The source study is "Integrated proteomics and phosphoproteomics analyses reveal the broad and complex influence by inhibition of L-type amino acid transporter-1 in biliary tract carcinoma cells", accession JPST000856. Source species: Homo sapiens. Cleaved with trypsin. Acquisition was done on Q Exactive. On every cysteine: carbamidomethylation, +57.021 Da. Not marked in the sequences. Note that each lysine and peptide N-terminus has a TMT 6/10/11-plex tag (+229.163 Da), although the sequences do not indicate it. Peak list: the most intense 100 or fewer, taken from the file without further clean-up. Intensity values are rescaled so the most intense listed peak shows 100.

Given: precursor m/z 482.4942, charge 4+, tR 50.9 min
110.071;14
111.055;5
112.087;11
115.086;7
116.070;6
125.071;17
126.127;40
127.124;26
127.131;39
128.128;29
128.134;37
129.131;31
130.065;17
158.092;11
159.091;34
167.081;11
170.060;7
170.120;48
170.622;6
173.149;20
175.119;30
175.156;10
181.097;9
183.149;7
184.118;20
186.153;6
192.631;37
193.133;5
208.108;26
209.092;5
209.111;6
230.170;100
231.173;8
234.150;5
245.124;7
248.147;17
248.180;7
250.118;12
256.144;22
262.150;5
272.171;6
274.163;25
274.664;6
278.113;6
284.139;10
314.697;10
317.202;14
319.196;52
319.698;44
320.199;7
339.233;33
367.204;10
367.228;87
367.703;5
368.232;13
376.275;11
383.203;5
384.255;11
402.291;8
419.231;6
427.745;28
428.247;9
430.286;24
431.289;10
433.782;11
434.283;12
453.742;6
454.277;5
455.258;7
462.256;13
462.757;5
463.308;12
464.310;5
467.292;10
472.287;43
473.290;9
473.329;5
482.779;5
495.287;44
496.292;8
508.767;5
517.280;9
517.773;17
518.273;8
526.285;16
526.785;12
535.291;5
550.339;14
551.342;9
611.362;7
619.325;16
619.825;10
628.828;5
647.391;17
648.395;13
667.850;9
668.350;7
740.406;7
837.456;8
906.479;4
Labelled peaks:
H immonium	110.07
R-NH3 immonium	112.09
reporter ion	126.13
reporter ion	127.12
reporter ion	127.13
reporter ion	128.13
reporter ion	128.13
reporter ion	129.13
y1-NH3	158.09
W immonium	159.09
y1	175.12
b1(2+)	184.12
whole tag	230.17
whole tag+i	231.17
y2-NH3	245.12
b2(2+)	248.15
y2	262.15
y5(2+)	314.70
a1	339.23
b1	367.23
b1+i	368.23
int(PER)	383.20
y7-NH3(2+)	419.23
y7(2+)	427.75
y7(2+)+i	428.25
b5(2+)	453.74
y4-H2O	454.28
y4-NH3	455.26
y8-H3PO4(2+)	462.26
y8-H3PO4(2+)+i	462.76
a2	467.29
y4	472.29
y4+i	473.29
b2	495.29
b2+i	496.29
y9-H3PO4(2+)	526.29
y9-H3PO4(2+)+i	526.79
y5-NH3	611.36
y10-H3PO4(2+)	619.33
y10-H3PO4(2+)+i	619.83
y11-H3PO4(2+)	667.85
y11-H3PO4(2+)+i	668.35
y6-NH3	740.41
y7-NH3	837.46
b5	906.48
Ranked matches: {"HQPWQS(ph)PERPLSR": 0.99}
Modified residues: phosphorylation on S6
Elemental formula: C79[13C]4H129N25[15N]O25P
Theoretical neutral mass: 1925.9464 Da
Explained intensity: 56%
Backbone bonds with an ion: 8 of 12
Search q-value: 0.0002
From protein: Zinc phosphodiesterase ELAC protein 2 (ELAC2, Q9BQ52)
Organism: Homo sapiens
Observed mass: 1925.948 Da
Order taken from the database: P3-Q5, P7-E8, P10-L11